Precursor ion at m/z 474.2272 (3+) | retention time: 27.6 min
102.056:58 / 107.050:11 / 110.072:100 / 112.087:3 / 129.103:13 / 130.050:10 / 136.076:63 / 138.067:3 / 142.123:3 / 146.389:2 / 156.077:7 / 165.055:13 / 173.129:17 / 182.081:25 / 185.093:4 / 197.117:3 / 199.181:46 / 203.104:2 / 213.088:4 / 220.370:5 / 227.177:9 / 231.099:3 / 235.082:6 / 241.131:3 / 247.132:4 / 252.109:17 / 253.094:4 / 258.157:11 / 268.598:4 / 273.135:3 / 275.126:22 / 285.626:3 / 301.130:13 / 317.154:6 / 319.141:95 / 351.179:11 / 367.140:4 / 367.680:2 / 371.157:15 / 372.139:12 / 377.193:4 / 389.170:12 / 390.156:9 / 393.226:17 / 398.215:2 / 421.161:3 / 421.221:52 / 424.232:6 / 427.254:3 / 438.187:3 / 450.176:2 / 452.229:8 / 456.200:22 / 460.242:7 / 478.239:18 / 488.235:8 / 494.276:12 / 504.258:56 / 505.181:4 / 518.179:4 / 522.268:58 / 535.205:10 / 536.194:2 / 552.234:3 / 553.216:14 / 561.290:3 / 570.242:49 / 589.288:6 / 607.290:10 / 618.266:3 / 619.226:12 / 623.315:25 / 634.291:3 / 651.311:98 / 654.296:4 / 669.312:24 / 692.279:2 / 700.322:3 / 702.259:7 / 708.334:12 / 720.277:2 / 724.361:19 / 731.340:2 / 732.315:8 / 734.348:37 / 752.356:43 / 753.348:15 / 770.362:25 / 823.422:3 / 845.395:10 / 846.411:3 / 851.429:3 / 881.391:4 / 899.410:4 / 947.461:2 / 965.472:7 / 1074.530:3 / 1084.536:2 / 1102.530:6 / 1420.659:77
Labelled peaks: 182.08 -> y1, 319.14 -> y2, 456.20 -> y3, 570.24 -> y4, 285.63 -> y4(2+), 669.31 -> y5, 770.36 -> y6, 899.41 -> y7, 258.16 -> b2, 421.22 -> b3, 522.27 -> b4, 651.31 -> b5, 752.36 -> b6, 851.43 -> b7, 965.47 -> b8, 1102.53 -> b9, 301.13 -> y2-18, 438.19 -> y3-18, 552.23 -> y4-18, 553.22 -> y4-17, 881.39 -> y7-18, 241.13 -> b2-17, 504.26 -> b4-18, 634.29 -> b5-17, 317.15 -> b5-18(2+), 734.35 -> b6-18, 367.68 -> b6-18(2+), 947.46 -> b8-18, 393.23 -> a3, 494.28 -> a4, 623.32 -> a5, 724.36 -> a6, 1074.53 -> a9, 1420.66 -> parent, 203.10 -> internal TE-28, 213.09 -> internal TE-18, 231.10 -> internal TE, 247.13 -> internal HH-28, 252.11 -> internal NH, 275.13 -> internal HH, 351.18 -> internal VNH, 389.17 -> internal NHH, 452.23 -> internal TVNH, 488.24 -> internal VNHH, 102.06 -> E immonium, 110.07 -> H immonium, 112.09 -> R-17 immonium, 136.08 -> Y immonium
Proposed sequence: RTYTETVNHHY 0.99
Modified residues: none; Monoisotopic mass: 1419.6531 Da; Mass error: +4.7 ppm; Explained intensity: 75%; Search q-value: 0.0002; Protein match: General transcription factor 3C polypeptide 2 (GTF3C2, Q8WUA4); Protein positions: 785-795; Stretches of unproven order: R1-T2

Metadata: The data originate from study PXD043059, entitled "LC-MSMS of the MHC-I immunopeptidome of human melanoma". Sample origin: Homo sapiens. Sample conditions: extract: MHC class I immunoprecipitated peptides. No digest: the peptides were measured without adding a protease. These spectra were measured on orbitrap.